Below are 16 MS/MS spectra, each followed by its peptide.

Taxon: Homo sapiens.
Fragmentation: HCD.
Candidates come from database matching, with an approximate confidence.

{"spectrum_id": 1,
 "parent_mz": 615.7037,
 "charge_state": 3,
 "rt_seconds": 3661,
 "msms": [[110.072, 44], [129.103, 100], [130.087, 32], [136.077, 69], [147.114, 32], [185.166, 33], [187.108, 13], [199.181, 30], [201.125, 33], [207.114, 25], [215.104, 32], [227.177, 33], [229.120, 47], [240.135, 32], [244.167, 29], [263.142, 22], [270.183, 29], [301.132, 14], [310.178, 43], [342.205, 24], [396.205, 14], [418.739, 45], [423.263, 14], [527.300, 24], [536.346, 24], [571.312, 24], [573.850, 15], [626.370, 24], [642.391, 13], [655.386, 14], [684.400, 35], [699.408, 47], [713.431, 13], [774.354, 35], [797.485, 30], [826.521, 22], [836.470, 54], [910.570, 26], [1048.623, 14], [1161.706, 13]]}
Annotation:
110.07,immonium H
129.10,y1-H2O
130.09,y1-NH3
136.08,immonium Y
147.11,y1
187.11,a2
199.18,int. II-CO
215.10,b2
227.18,int. II
301.13,int. HY
310.18,y2
418.74,y6^2
423.26,y3
527.30,int. HYLL
536.35,y4
571.31,b5
573.85,b10^2
655.39,b11^2
684.40,b6
699.41,y5
797.49,b7
836.47,y6
910.57,b8
1048.62,y8
1161.71,y9
Match: VDEKVIILVHYLLYK (confidence 0.99)
Elemental formula: C90H145N19O22
Explained intensity: 68%
Cleavages seen: 11 of 14

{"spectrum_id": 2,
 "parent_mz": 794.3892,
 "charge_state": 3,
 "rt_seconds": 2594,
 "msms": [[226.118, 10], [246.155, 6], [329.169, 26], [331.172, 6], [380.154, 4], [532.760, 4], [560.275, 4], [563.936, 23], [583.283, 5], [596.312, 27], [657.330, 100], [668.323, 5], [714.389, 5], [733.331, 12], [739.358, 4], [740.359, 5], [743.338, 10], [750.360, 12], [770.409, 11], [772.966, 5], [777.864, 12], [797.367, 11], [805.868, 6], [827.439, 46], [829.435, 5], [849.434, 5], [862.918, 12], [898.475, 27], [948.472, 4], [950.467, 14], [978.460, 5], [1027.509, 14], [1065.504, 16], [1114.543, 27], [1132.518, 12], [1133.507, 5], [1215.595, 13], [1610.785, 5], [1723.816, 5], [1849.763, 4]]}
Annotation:
226.12,int. PQ
246.16,y2
329.17,y6^2
331.17,b3
532.76,b10^2
560.28,y5
583.28,b11^2
596.31,b6
657.33,y6
668.32,b13-H2O^2
733.33,b14-NH3^2
770.41,y7
797.37,b16-NH3^2
805.87,b16^2
827.44,y8
898.48,y9
950.47,b9
1027.51,y10
1114.54,y11
1215.60,y12
1723.82,b17
Match: SSRPPAPQENTTSEAGLPQGEAR selected as M+1 (confidence 0.90)
Elemental formula: C97H158N32O38
Explained intensity: 71%
Cleavages seen: 13 of 22

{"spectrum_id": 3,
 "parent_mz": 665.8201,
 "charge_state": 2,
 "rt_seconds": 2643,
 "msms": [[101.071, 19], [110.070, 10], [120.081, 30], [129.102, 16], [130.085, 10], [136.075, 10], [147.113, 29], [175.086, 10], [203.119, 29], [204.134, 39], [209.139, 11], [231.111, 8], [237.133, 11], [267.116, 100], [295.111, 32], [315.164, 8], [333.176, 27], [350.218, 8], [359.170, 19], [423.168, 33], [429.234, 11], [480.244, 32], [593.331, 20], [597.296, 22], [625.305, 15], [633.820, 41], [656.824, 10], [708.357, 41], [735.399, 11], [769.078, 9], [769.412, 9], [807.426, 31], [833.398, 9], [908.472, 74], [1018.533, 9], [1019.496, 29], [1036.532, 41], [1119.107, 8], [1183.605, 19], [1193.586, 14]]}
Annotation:
101.07,immonium Q
120.08,immonium F
129.10,y1-H2O
130.09,y1-NH3
147.11,y1
204.13,y2
231.11,b2-CH4SO
267.12,a2
295.11,b2
315.16,y3-H2O
333.18,y3
359.17,b3-CH4SO
423.17,b3
429.23,int. TVDL
480.24,y4
593.33,y5
633.82,precursor-CH4SO^2
708.36,y6
807.43,y7
908.47,y8
1019.50,y9-NH3
1036.53,y9
1183.61,y10
Match: M[+15.9949]FQTVDLFEGK (confidence 0.99)
Elemental formula: C60H91N13O19S
Explained intensity: 78%
Cleavages seen: 10 of 10

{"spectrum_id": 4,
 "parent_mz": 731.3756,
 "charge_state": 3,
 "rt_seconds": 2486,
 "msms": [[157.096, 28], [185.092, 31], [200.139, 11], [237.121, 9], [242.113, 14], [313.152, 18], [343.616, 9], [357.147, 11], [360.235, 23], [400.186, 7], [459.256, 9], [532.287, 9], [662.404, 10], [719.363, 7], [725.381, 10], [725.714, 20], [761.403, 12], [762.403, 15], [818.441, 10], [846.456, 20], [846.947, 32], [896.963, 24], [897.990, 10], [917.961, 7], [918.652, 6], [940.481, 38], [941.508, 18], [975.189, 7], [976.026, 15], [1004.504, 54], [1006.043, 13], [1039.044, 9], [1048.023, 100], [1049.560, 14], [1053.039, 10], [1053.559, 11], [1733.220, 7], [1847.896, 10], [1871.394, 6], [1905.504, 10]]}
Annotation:
157.10,a2
185.09,b2
242.11,b3
313.15,b4
360.24,y3
400.19,b5
532.29,y5
896.96,y16^2
940.48,y17^2
1004.50,y19^2
1048.02,y20^2
Match: PSGASTGIYEALELRDGDKGR (confidence 0.90)
Elemental formula: C92H150N28O34
Explained intensity: 50%
Cleavages seen: 7 of 20

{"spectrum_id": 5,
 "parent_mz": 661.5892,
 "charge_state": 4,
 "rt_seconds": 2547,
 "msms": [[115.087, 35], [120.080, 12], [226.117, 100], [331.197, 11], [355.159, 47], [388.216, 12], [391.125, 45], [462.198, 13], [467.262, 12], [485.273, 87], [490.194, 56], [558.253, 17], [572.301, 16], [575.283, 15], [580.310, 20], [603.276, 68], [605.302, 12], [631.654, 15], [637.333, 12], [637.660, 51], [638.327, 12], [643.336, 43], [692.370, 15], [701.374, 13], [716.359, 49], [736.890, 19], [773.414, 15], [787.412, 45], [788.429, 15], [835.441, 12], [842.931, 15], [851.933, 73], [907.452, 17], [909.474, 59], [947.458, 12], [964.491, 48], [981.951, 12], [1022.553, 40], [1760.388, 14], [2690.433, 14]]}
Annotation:
226.12,int. PQ
331.20,y3
355.16,int. PQE
388.22,y4
391.13,b3
462.20,a4
467.26,y5-H2O
485.27,y5
490.19,b4
572.30,y6
575.28,a5
580.31,y11^2
603.28,b5
643.34,y18^3
692.37,y13-H2O^2
701.37,y13^2
716.36,b6
736.89,y14^2
787.41,y15^2
842.93,y16-H2O^2
851.93,y16^2
907.45,y17-NH3^2
909.47,y9
964.49,y18^2
1022.55,y10
Match: M[+15.9949]QDVLLPQETAEIHLHSLSPGPSK (confidence 0.99)
Elemental formula: C115H187N31O38S
Explained intensity: 78%
Cleavages seen: 15 of 23

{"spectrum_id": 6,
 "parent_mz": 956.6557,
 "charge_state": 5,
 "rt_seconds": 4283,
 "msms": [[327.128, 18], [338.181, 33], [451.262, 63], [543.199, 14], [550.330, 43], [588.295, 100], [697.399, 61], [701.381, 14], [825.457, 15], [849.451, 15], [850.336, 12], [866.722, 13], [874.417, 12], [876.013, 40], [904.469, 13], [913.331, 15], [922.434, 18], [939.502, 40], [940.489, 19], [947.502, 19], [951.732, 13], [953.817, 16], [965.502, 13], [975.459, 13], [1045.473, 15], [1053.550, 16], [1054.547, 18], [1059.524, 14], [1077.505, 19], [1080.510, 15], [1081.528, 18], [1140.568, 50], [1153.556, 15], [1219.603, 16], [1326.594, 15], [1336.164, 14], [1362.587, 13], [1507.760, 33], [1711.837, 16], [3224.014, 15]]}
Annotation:
338.18,y2
451.26,y3
550.33,y4
697.40,y5
825.46,y6
939.50,y7
1053.55,y8
1054.55,y8 isotope
1140.57,y9
1336.16,y23^2
Match: [+42.0106]-QESQSEEIDC[+57.0215]NDKDLFKAVDAALKKYNSQNQSNNQFVLYR (confidence 0.85)
Elemental formula: C204H316N58O73S
Explained intensity: 38%
Cleavages seen: 9 of 39

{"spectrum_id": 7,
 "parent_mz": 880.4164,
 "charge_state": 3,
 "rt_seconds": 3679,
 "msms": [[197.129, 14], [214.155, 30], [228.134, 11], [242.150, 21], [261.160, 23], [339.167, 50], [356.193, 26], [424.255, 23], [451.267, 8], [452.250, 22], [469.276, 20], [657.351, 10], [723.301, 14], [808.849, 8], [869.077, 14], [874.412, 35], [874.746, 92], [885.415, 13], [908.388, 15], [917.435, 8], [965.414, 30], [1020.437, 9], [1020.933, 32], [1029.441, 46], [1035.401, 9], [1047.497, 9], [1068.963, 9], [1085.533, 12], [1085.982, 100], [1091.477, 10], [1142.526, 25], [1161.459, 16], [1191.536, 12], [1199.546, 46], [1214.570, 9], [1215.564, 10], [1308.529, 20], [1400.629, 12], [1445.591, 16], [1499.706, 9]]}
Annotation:
214.16,a2
228.13,int. LN
242.15,b2
339.17,b3-NH3
356.19,b3
451.27,b4-H2O
452.25,b4-NH3
469.28,b4
657.35,b12-H2O^2
723.30,y11^2
874.41,precursor-H2O^3
874.75,precursor-NH3^3
908.39,y15^2
965.41,y16^2
1020.44,y17-H2O^2
1020.93,y17-NH3^2
1029.44,y17^2
1085.98,y18^2
1142.53,y19^2
1161.46,y9
1199.55,y20^2
1308.53,y10
1445.59,y11
Match: QLNIIQNAEAVHFFC[+57.0215]NYEESRG (confidence 0.90)
Elemental formula: C115H171N33O37S
Explained intensity: 77%
Cleavages seen: 9 of 21

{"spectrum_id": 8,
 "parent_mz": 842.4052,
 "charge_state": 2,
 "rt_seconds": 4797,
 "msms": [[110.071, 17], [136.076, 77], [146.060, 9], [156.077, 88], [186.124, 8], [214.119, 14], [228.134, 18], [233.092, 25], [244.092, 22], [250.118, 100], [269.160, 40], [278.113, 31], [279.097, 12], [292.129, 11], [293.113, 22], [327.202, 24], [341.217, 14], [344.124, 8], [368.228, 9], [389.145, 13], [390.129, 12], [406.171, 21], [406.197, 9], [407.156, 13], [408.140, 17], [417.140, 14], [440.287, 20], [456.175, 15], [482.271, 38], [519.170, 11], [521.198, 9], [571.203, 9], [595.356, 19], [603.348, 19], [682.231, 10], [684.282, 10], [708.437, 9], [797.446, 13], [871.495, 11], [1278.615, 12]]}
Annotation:
110.07,immonium H
136.08,immonium Y
156.08,y1
186.12,int. NV-CO
214.12,int. NV
228.13,int. IN
244.09,int. QD
250.12,a2
269.16,y2
278.11,b2
279.10,int. DY
292.13,int. YQ
293.11,int. YE
327.20,int. INV
341.22,int. LIN
368.23,y3
389.15,b3-NH3
390.13,int. DYE-H2O
406.17,b3
406.20,int. EYL
407.16,int. YQD
408.14,int. DYE
440.29,int. LINV
456.18,int. YEY
482.27,y4
521.20,b4
571.20,int. DYEY
595.36,y5
708.44,y6
871.50,y7
Match: NYQDYEYLINVIH (confidence 0.99)
Elemental formula: C78H110N18O24
Explained intensity: 85%
Cleavages seen: 10 of 12

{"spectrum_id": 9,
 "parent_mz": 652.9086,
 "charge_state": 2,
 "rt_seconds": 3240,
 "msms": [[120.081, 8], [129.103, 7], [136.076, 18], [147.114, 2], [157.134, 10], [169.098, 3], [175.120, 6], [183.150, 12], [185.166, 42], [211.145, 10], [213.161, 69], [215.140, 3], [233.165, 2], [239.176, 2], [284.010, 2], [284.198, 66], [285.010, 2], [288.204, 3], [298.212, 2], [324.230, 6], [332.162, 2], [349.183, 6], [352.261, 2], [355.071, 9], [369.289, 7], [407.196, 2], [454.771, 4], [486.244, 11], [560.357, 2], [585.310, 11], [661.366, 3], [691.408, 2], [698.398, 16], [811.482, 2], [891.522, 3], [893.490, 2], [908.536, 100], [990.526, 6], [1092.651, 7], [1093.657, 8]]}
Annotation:
175.12,y1
183.15,int. IP-CO
185.17,a2
211.15,int. IP
213.16,b2
284.20,b3
324.23,int. IPL
349.18,y3
454.77,y8^2
486.24,y4
560.36,int. PLLVH
585.31,y5
698.40,y6
811.48,y7
908.54,y8
1092.65,y10
1093.66,y10 isotope
Match: LVAIPLLVHSSR (confidence 0.99)
Elemental formula: C60H105N17O15
Explained intensity: 78%
Cleavages seen: 9 of 11

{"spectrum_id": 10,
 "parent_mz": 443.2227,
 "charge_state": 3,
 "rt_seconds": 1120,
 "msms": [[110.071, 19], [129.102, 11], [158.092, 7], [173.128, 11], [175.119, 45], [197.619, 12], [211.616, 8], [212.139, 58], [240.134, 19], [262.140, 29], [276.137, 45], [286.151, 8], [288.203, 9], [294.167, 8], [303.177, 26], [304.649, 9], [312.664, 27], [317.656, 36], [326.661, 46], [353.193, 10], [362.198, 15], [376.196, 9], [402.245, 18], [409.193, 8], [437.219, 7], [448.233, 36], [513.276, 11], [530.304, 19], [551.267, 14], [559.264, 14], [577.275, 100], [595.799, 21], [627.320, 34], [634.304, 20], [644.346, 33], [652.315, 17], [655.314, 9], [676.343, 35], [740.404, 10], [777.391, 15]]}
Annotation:
110.07,immonium H
158.09,y1-NH3
175.12,y1
211.62,b3^2
276.14,b4^2
288.20,y2
294.17,b2
317.66,b5-H2O^2
326.66,b5^2
376.20,b6^2
437.22,precursor-H2O^3
448.23,y3
551.27,b4
559.26,y4-H2O
577.28,y4
595.80,y9^2
634.30,b5-H2O
652.32,b5
676.34,y5
777.39,y6
Match: HRQETVEC[+57.0215]LR (confidence 0.99)
Elemental formula: C53H90N20O18S
Explained intensity: 58%
Cleavages seen: 9 of 9

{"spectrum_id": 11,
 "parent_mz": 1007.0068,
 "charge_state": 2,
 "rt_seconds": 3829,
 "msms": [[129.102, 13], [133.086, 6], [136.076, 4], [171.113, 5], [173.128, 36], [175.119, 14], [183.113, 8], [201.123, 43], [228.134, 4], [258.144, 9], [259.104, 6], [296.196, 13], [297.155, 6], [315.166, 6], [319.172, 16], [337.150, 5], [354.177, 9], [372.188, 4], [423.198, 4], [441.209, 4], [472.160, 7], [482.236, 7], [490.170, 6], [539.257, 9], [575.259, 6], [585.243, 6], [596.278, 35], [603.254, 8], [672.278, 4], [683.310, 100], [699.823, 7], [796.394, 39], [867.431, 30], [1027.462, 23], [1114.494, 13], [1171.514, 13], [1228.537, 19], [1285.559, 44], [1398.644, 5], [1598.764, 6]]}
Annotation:
136.08,immonium Y
171.11,int. IG
173.13,int. IS-CO
175.12,y1
183.11,int. IS-H2O
201.12,int. IS
228.13,int. IGG
258.14,int. SIG
259.10,int. GGGS
315.17,int. SIGG
319.17,y3
482.24,y4
539.26,y5
596.28,y6
683.31,y7
699.82,y15^2
796.39,y8
867.43,y9
1027.46,y10
1114.49,y11
1171.51,y12
1228.54,y13
1285.56,y14
1398.64,y15
1598.76,y17
Match: [+43.0058]-SKRISIGGGSC[+57.0215]AISGGYGSR (confidence 0.90)
Elemental formula: C81H137N29O29S
Explained intensity: 83%
Cleavages seen: 15 of 19

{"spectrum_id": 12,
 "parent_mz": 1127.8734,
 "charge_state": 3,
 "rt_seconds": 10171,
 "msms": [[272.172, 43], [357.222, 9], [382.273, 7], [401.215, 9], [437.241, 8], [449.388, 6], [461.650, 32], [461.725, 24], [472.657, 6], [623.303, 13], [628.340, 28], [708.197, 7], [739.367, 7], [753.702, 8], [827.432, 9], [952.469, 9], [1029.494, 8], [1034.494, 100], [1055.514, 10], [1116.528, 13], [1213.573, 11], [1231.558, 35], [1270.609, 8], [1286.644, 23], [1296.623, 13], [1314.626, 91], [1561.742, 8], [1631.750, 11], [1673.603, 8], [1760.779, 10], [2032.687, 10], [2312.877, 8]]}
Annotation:
272.17,y2
357.22,b3
401.22,y3
437.24,int. PPIE
623.30,int. PPIEAD
628.34,y6
739.37,y7-NH3
827.43,y8
1029.49,y10
1034.49,y20^2
1055.51,b9
1116.53,y11
1213.57,b11
1231.56,y12
1296.62,b12-H2O
1314.63,b12
1631.75,y16
1760.78,y17
Match: SLRPNQTEEGTTPPIEADTLDSSDAQGGLEPR (confidence 0.90)
Elemental formula: C139H225N41O57
Explained intensity: 72%
Cleavages seen: 13 of 31

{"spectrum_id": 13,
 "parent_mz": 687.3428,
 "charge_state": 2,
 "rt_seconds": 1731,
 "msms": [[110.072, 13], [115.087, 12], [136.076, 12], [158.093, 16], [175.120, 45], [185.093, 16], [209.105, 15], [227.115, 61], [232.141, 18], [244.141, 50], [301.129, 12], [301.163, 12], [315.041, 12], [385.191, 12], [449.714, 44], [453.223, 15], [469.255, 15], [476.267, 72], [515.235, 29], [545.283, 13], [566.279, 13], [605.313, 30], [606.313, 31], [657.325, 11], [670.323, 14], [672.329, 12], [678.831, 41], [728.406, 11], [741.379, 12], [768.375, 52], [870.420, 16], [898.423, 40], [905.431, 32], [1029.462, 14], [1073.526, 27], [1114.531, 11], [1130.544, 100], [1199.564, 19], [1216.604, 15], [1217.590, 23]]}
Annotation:
110.07,immonium H
136.08,immonium Y
158.09,y1-NH3
175.12,y1
209.11,int. AH
227.12,b2-NH3
232.14,y2
244.14,b2
301.13,int. HY
301.16,b3
385.19,b7^2
449.71,b8^2
453.22,y7^2
469.26,b5
476.27,y4
515.24,b9^2
605.31,y5
606.31,b6
678.83,precursor-NH3^2
768.38,y6
870.42,a8
898.42,b8
905.43,y7
1029.46,b9
1073.53,y9
1130.54,y10
1199.56,b11
Match: SRGPAHYEMLGR (confidence 0.99)
Elemental formula: C58H92N20O17S
Explained intensity: 83%
Cleavages seen: 9 of 11

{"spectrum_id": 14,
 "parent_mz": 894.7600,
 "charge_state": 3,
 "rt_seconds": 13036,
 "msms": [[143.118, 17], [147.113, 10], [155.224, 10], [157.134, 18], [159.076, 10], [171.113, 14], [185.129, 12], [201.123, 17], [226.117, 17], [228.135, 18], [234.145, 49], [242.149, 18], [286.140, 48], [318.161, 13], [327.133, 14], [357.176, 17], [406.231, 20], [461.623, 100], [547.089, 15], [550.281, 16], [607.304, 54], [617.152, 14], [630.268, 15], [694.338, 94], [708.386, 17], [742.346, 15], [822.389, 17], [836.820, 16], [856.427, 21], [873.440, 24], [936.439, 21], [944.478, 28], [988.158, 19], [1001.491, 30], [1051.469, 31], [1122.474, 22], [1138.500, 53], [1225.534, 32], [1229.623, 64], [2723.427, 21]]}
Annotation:
143.12,int. LG-CO
147.11,y1
157.13,a2
159.08,int. AS
171.11,int. LG
185.13,b2
228.14,int. LN
234.15,y2
242.15,b3
286.14,int. GLD
357.18,int. LDQ
406.23,y4
550.28,y6
607.30,y7
694.34,y8
822.39,y9
856.43,b8-NH3
873.44,b8
936.44,y10
944.48,b9
1001.49,b10
1051.47,y11
1138.50,y12
1225.53,y13
1229.62,b12
Match: ALGLDQQFAGLDLNSSDNQSGGSTASK selected as M+1 (confidence 0.90)
Elemental formula: C110H177N33O45
Explained intensity: 69%
Cleavages seen: 17 of 26

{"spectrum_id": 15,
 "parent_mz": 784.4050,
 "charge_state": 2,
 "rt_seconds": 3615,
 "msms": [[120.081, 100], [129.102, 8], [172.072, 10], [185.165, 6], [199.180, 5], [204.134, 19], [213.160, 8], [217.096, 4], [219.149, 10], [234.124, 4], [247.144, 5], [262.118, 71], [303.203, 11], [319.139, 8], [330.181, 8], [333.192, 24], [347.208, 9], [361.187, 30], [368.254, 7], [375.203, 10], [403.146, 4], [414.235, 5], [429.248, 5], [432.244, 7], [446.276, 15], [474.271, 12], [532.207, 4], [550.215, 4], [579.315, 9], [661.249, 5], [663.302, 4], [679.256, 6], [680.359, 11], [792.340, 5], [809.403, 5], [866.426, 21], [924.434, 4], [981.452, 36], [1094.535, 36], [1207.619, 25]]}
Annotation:
120.08,immonium F
185.17,int. VL-CO
204.13,y2
213.16,int. VL
219.15,int. FV-CO
234.12,a3
247.14,int. FV
262.12,b3
303.20,y3
333.19,a4
361.19,b4
403.15,int. DGET
414.24,y4-H2O
432.24,y4
446.28,a5
474.27,b5
579.32,y5
680.36,y6
809.40,y7
866.43,y8
981.45,y9
1094.54,y10
1207.62,y11
Match: GGFVLLDGETFEVKG (confidence 0.99)
Elemental formula: C72H110N16O23
Explained intensity: 81%
Cleavages seen: 11 of 14

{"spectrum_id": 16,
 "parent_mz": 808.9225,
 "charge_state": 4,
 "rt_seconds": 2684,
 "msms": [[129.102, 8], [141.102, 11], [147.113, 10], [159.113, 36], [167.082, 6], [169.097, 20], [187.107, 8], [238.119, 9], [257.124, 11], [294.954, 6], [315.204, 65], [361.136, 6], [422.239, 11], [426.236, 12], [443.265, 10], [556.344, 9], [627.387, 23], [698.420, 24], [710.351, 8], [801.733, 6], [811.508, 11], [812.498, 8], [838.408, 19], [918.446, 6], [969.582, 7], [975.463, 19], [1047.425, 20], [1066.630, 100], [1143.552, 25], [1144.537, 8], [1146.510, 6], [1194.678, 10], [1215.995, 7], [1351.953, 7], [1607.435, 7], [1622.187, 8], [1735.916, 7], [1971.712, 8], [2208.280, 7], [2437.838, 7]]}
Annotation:
129.10,y1-H2O
147.11,y1
159.11,a2
169.10,b2-H2O
187.11,b2
257.12,int. QQ
315.20,y3
422.24,int. PAPGV
426.24,y4-NH3
443.27,y4
556.34,y5
627.39,y6
698.42,y7
811.51,y8
969.58,y10
1066.63,y11
1194.68,y12
Match: SVPAPGVPHSDVGEPPASTGAQQPSALAALQPAK (confidence 0.90)
Elemental formula: C141H226N40O47
Explained intensity: 63%
Cleavages seen: 11 of 33